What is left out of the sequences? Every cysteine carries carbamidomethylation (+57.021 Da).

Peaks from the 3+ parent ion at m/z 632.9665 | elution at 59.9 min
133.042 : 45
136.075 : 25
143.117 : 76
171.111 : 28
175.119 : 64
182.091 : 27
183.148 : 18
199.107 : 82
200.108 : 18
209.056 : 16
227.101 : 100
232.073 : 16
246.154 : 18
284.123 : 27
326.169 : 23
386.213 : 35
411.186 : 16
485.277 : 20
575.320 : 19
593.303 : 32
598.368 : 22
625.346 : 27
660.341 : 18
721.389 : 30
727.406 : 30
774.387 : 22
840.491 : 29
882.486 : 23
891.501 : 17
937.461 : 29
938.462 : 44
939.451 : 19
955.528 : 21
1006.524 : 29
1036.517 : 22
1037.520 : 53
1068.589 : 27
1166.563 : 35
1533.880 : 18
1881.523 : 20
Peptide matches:
1. AVCANM(ox)DLDGIKAEFAR | strong, 90%
Modifications: oxidation on M6 | Error: -4.9 ppm | Intensity explained: 27% | Backbone bonds with an ion: 7 of 16 | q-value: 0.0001
Marked peaks: [(175.12, "y1"), (246.15, "y2"), (593.30, "y5"), (721.39, "y6"), (891.50, "y8"), (1006.52, "y9"), (171.11, "b2"), (143.12, "a2"), (133.04, "C(cam) immonium")]

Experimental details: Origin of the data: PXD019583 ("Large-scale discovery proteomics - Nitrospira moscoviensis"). Biological source: Nitrospira moscoviensis. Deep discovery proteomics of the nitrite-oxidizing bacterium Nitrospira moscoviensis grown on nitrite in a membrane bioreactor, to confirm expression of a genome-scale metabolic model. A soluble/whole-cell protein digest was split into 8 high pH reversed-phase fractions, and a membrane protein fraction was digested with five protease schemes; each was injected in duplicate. The sample: run type: fraction series; strain: M-1; genome: NZ_CP011801.1; material: cells; medium: NOB mineral salts medium with nitrite; setting: membrane bioreactor, steady state; extract: soluble protein fraction, high pH reversed-phase fractionated; fraction: high pH fraction 4. Protease: trypsin. What were the spectra measured on? Q Exactive.